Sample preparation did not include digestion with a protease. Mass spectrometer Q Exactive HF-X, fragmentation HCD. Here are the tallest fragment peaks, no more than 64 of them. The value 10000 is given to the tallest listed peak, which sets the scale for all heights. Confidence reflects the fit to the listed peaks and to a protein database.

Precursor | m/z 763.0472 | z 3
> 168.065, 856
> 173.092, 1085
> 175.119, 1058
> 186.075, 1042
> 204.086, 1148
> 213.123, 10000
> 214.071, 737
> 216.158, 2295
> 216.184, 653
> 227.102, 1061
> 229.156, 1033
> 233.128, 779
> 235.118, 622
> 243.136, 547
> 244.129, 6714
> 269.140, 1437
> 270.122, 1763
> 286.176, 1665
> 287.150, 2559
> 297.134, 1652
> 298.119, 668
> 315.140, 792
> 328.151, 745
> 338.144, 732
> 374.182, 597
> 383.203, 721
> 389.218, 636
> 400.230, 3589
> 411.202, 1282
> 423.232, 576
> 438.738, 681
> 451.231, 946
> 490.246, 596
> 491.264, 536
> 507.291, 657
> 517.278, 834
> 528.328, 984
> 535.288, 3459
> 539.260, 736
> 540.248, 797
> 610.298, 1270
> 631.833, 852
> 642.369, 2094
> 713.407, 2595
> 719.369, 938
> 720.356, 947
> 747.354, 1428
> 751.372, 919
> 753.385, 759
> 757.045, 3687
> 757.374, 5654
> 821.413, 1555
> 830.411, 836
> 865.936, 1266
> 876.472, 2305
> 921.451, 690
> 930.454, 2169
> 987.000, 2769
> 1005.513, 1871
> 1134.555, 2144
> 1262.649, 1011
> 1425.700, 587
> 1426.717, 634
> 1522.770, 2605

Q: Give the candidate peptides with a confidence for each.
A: QWIEAHPYKEEYANKPQR
Match probability: 99%

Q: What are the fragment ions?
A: y1 (175.119), internal-HP (235.118), internal-IE (243.136), a2 (287.150), b2-H2O (297.134), b2-NH3 (298.119), internal-EAH (338.144), b6-H2O++ (374.182), y3-NH3 (383.203), internal-PYK (389.218), y3 (400.230), b3-NH3 (411.202), y7++ (438.738), internal-IEAH (451.231), y4 (528.328), b4-H2O (539.260), b4-NH3 (540.248), b5-H2O (610.298), y10++ (631.833), y5 (642.369), y6 (713.407), y17+++ (720.356), b6-H2O (747.354), p-H2O+++ (757.045), p-NH3+++ (757.374), y13-H2O++ (821.413), y13++ (830.411), y14++ (865.936), y7 (876.472), y15-H2O++ (921.451), y15++ (930.454), y16++ (987.000), y8 (1005.513), y9 (1134.555), y10 (1262.649), y11 (1425.700), y12 (1522.770)